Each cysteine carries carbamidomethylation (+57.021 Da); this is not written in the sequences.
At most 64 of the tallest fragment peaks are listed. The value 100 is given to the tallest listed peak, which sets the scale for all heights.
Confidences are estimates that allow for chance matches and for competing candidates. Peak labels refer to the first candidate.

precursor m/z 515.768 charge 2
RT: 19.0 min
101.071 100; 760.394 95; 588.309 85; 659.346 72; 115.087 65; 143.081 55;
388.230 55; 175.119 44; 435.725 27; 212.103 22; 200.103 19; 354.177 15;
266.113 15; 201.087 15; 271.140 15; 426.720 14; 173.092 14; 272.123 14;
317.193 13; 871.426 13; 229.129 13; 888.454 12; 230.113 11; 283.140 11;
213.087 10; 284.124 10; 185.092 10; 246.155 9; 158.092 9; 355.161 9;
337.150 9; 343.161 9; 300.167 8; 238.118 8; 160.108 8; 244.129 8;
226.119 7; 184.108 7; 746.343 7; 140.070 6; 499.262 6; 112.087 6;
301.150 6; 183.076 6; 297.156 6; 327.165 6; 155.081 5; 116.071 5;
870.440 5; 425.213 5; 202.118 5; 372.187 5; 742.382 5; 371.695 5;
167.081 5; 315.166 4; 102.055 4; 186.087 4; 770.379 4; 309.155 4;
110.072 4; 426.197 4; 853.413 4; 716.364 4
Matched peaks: 101.071 [Imm-Q], 102.055 [Imm-E], 112.087 [Imm-R-NH3], 115.087 [a2], 143.081 [b2], 155.081 [internal-TA-H2O], 158.092 [y1-NH3], 173.092 [internal-TA], 175.119 [y1], 183.076 [internal-AE-H2O], 200.103 [internal-AQ], 201.087 [internal-AE], 202.118 [internal-QT-CO], 212.103 [internal-QT-H2O], 226.119 [internal-TAA-H2O], 229.129 [y2-NH3], 230.113 [internal-QT], 244.129 [internal-TAA], 246.155 [y2], 271.140 [b3], 272.123 [internal-AAE], 283.140 [internal-AQT-H2O], 300.167 [y3-NH3], 301.150 [internal-AQT], 317.193 [y3], 343.161 [internal-AAEA], 354.177 [b4-H2O], 355.161 [b4-NH3], 371.695 [y8-H2O(2+)], 372.187 [b4], 388.230 [y4], 425.213 [b5-H2O], 426.197 [b5-NH3], 435.725 [y9-H2O(2+)], 499.262 [y5-H2O], 588.309 [y6], 659.346 [y7], 742.382 [y8-H2O], 760.394 [y8], 870.440 [y9-H2O], 871.426 [y9-NH3], 888.454 [y9]
Peptide: AAQTAAEAAAR
ID confidence: 0.99
Elemental formula: C41H71N15O16
Cleavages seen: 8 of 10
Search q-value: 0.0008
Stretches of unproven order: A6-E7

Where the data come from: Species sampled: Synechococcus elongatus PCC 7942 = FACHB-805. Protease for the digest: trypsin. The peptides were measured on Q Exactive.